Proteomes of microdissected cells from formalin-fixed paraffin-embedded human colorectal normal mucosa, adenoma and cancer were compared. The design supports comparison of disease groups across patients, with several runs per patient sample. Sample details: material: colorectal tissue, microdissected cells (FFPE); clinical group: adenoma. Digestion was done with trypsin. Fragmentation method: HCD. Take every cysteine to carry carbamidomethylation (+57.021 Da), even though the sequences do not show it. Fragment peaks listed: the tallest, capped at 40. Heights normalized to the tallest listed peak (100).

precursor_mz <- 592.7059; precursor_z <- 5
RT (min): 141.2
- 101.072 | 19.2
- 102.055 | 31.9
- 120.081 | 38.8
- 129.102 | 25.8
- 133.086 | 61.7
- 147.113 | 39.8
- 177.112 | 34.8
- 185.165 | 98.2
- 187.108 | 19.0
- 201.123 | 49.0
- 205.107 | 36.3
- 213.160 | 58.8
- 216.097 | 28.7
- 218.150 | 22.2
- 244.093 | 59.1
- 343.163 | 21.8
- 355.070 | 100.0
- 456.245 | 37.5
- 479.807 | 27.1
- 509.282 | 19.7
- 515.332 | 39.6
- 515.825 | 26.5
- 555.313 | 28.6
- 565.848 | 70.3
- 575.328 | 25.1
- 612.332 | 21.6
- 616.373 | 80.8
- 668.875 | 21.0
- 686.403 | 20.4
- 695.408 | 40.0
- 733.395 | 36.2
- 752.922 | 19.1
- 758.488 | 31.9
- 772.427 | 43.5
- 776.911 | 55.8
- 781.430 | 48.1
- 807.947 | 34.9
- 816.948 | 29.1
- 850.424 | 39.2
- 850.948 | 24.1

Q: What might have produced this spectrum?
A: LVQDVANNTNEEAGDGTTTATVLARSIAK
Conf.: 99%

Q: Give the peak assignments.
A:
101.072 → Q immonium
102.055 → E immonium
129.102 → y1-H2O
147.113 → y1
185.165 → a2
201.123 → y2-NH3
213.160 → b2
216.097 → internal NT
218.150 → y2
244.093 → internal QD
343.163 → internal VQD
456.245 → b4
479.807 → y9++
555.313 → b5
565.848 → y11++
616.373 → y12++
686.403 → y14-H2O++
695.408 → y14++
752.922 → y15++
758.488 → y7
772.427 → y16-H2O++
781.430 → y16++
807.947 → y17-H2O++
816.948 → y17++